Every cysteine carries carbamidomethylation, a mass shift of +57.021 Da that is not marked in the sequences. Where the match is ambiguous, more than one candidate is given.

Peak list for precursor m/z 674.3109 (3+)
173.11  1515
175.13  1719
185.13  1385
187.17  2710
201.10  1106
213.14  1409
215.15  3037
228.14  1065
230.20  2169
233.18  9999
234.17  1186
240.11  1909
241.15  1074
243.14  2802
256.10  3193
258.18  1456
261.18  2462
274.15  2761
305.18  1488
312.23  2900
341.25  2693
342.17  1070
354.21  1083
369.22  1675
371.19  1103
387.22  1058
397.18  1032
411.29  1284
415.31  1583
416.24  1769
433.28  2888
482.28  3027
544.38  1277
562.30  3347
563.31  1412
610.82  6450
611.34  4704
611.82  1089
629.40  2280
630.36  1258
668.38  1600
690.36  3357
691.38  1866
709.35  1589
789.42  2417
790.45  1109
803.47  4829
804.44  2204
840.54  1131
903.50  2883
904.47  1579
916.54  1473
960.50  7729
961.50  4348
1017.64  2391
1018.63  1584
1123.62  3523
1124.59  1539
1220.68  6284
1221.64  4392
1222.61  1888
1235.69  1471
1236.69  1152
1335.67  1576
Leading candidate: GDTLEAVDPYGNCFAVHR
How sure: very high
Mods: only the fixed ones
Chemical formula: C87H129N25O29S
Precursor error: -0.0 ppm
Intensity explained: 45%
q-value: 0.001
Protein match: VOC domain-containing protein (CHLRE_09g400293v5, A0A2K3DEY0)
Residues: 211-228
Species: Chlamydomonas reinhardtii
Interpreted peaks: y1 (175.13) | y2 (312.23) | y3 (411.29) | y4 (482.28) | y5 (629.40) | y6 (789.42) | y7 (903.50) | y8 (960.50) | y9 (1123.62) | y9 2+ (562.30) | y10 (1220.68) | y10 2+ (610.82) | y11 (1335.67) | b2 (173.11) | b3 (274.15) | b4 (387.22) | b3-H2O (256.10) | b4-H2O (369.22) | y6 13C (790.45) | y7 13C (904.47) | y8 13C (961.50) | y9 13C (1124.59) | y10 13C (1221.64)

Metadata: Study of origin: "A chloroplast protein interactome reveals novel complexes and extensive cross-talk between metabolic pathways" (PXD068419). The analysed material came from Chlamydomonas reinhardtii. Digest: trypsin. These spectra were measured on Orbitrap Fusion Lumos. Low-resolution MS/MS; allow 0.5 m/z on fragment masses.